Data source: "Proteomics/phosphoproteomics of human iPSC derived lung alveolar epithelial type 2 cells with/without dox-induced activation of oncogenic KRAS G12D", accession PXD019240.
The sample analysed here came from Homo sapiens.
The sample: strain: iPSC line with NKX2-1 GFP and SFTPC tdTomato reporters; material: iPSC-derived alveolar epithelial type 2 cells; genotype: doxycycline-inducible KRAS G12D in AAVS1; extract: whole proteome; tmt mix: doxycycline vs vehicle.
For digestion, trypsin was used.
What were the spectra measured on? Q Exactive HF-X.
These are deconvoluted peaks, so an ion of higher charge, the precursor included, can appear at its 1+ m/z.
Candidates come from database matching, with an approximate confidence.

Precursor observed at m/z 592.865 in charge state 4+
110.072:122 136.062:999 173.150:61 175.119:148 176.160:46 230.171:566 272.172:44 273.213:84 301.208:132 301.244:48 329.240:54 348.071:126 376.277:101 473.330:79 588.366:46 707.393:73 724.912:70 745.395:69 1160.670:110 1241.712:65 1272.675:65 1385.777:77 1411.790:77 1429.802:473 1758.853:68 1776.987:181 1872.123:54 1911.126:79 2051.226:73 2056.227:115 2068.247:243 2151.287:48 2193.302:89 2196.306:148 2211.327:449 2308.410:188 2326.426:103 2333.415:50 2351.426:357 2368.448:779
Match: (tmt)-APVSGTQEK(tmt)NK(tmt)IRPR
Confidence: 90%
Other candidates: none in contention
Monoisotopic mass: 2367.4319 Da; Intensity explained: 32%; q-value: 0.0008; Species: Homo sapiens
Interpreted peaks:
175.119	y1
230.171	whole tag
272.172	y2
273.213	a1
301.208	b1
588.366	p-H2O^4+
1872.123	y12
2051.226	y14-NH3
2068.247	y14
2368.448	p